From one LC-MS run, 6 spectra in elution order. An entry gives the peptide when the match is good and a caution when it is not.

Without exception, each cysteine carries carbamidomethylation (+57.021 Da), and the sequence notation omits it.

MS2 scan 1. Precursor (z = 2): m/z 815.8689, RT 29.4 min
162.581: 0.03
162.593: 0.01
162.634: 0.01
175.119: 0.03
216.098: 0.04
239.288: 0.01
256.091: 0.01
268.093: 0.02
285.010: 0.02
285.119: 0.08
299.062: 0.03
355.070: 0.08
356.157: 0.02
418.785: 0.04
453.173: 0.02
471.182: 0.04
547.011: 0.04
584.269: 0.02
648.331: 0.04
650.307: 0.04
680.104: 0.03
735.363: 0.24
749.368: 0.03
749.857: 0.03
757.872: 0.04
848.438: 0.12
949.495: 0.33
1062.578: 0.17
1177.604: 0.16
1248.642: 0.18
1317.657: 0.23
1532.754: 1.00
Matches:
  SQS(ph)ADITLSSEKER (0.98)
Monoisotopic mass: 1629.7247 Da; Matched intensity: 54%; Precursor neutral mass: 1629.723 Da
Peak assignments:
175.119: y_1+
648.331: y_5+
735.363: y_6+
848.438: y_7+
949.495: y_8+
1062.578: y_9+
1177.604: y_10+
1248.642: y_11+
216.098: b_2+
1317.657: y_12-H3PO4+
285.119: b_3-H3PO4+
356.157: b_4-H3PO4+
471.182: b_5-H3PO4+
584.269: b_6-H3PO4+

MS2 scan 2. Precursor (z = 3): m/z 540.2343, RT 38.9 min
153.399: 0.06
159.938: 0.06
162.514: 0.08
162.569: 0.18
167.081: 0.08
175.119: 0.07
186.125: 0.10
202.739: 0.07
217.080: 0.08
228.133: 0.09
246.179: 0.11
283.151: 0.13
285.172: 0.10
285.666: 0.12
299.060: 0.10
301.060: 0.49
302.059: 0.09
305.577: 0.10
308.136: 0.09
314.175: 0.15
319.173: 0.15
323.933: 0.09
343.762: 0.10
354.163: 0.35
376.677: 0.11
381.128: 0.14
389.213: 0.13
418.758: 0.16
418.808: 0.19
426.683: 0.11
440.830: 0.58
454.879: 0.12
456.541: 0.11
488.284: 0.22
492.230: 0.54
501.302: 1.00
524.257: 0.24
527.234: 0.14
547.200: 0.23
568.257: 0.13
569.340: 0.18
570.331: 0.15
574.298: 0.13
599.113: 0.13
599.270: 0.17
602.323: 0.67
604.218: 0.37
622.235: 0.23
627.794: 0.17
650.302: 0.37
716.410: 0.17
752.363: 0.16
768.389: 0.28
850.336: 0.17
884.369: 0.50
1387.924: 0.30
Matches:
  GRS(ph)PSGLDTS(ph)PSAVK (0.98)
Monoisotopic mass: 1617.6801 Da; Matched intensity: 36%; Protein match: Serine/arginine repetitive matrix protein 1 (LOC113095737, A0A6P6P7A1); Precursor neutral mass: 1617.681 Da
Peak assignments:
246.179: y_2+
501.302: y_5+
884.369: y_8+
381.128: b_3+
622.235: b_6+
850.336: b_8+
570.331: y_6-H3PO4+
650.302: y_6-H2O+
285.666: y_6-H3PO4++
283.151: b_3-H3PO4+
547.200: b_5-H2O+
524.257: b_6-H3PO4+
604.218: b_6-H2O+
319.173: b_7-H3PO4++
752.363: b_8-H3PO4+

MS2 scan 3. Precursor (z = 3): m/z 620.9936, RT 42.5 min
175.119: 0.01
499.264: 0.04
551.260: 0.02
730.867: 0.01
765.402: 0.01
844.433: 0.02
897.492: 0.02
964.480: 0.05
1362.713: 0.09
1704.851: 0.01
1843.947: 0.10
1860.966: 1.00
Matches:
  RNLDIERPSYTNLNR (0.90)
Monoisotopic mass: 1859.9602 Da; Matched intensity: 91%; Precursor neutral mass: 1859.959 Da
Peak assignments:
175.119: y_1+
964.480: y_8+
1362.713: y_11+
1704.851: y_14+
499.264: b_4+
897.492: b_7+
730.867: y_12-NH3++
844.433: y_14-NH3++
1860.966: precursor+

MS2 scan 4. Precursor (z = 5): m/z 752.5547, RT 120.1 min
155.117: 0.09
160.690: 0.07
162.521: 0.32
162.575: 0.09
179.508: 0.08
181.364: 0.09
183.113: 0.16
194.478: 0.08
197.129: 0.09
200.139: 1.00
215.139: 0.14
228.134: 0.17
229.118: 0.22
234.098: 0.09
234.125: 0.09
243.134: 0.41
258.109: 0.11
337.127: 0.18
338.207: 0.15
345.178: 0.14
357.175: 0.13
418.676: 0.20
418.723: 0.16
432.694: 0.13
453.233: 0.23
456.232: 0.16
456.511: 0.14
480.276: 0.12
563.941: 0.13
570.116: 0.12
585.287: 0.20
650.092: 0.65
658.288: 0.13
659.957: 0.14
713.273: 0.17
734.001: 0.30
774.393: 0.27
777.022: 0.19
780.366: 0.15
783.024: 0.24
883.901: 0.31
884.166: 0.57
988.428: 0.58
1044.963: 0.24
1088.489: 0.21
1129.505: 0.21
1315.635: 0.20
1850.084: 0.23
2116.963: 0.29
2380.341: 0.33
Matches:
  NIFESFKDYVAVEQLDGDNKYDAGEHGLQEAEK (0.60)
  anything else (0.40)
Precursor neutral mass: 3757.737 Da
Peak assignments:
774.393: y_7+
456.232: y_8++
988.428: y_18++
1044.963: y_19++
228.134: b_2+
200.139: a_2+
357.175: internal VEQ

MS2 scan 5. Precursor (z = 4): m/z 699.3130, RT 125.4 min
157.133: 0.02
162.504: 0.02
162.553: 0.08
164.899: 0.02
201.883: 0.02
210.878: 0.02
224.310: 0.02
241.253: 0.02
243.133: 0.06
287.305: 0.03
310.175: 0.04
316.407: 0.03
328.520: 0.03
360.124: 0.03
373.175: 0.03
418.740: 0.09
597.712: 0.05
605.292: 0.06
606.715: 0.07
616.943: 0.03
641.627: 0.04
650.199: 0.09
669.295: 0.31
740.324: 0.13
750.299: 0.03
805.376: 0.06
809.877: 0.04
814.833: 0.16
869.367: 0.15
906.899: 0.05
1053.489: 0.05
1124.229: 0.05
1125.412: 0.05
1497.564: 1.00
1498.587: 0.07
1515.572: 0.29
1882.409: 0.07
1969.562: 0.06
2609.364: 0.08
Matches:
  EHS(ph)NEHVTESVADLLALEAPM(ox)DYK (0.35)
  EHSNEHVTES(ph)VADLLALEAPM(ox)DYK (0.35)
  EHSNEHVT(ph)ESVADLLALEAPM(ox)DYK (0.15)
Precursor neutral mass: 2793.223 Da
Peak assignments, taking the likeliest candidate:
310.175: y_2+
669.295: y_5+
740.324: y_6+
869.367: y_7+
1053.489: y_9+
1515.572: b_13+
814.833: b_14++
906.899: b_16++
605.292: y_5-CH4SO+
805.376: y_7-CH4SO+
1125.412: b_9-H2O+
606.715: b_10-H2O++
1497.564: b_13-H2O+
243.133: internal LE
360.124: internal PM(ox)D

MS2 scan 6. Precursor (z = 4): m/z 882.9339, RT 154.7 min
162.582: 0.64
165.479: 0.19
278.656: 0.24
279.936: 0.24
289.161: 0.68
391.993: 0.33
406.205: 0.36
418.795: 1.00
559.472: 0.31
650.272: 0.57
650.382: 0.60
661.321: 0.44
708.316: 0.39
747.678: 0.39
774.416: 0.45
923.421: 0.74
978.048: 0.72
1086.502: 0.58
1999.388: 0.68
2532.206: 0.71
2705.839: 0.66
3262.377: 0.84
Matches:
  NVTHEDINYEQACVLYNLGALHSLLGTVDNR (0.60)
  anything else (0.40)
Precursor neutral mass: 3527.706 Da
Peak assignments:
289.161: y_2+
661.321: y_6+
774.416: y_7+
978.048: y_18++
923.421: b_8+
1086.502: b_9+

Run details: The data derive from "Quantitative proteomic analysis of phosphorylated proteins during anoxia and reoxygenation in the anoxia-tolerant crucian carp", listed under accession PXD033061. Sampled organism(s): Carassius carassius. Sample details: material: brain; extract: phosphopeptides (TiO2 enrichment). Cleavage enzyme: trypsin. The instrument in this experiment was Q Exactive.